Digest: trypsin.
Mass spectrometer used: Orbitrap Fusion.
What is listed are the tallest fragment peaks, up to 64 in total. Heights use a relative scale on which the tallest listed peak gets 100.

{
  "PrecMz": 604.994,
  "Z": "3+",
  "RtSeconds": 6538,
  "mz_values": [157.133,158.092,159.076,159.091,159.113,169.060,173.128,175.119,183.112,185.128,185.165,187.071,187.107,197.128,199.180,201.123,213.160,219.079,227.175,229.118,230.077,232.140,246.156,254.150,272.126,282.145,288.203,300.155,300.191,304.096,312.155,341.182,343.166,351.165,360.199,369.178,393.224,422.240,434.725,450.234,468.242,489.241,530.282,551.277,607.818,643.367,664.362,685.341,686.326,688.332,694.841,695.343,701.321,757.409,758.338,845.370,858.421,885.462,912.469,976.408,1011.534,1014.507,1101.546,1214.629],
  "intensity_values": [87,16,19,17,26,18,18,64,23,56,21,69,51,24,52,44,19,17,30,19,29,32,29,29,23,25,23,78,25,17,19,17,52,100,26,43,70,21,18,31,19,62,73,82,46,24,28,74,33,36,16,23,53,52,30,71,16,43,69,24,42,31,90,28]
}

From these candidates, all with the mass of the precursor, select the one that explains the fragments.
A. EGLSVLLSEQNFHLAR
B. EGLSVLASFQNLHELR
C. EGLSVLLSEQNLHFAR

C fits best.

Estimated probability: 99%
Peak annotations: 158.09 = y1-NH3, 159.08 = a2, 169.06 = b2-H2O, 175.12 = y1, 187.07 = b2, 246.16 = y2, 282.15 = b3-H2O, 300.16 = b3, 300.19 = LSV internal, 369.18 = b4-H2O, 393.22 = y3, 434.73 = y7-NH3(2+), 468.24 = b5-H2O, 530.28 = y4, 551.28 = y9(2+), 607.82 = y10(2+), 643.37 = y5, 664.36 = y11(2+), 757.41 = y6, 885.46 = y7, 1014.51 = y8, 1101.55 = y9, 1214.63 = y10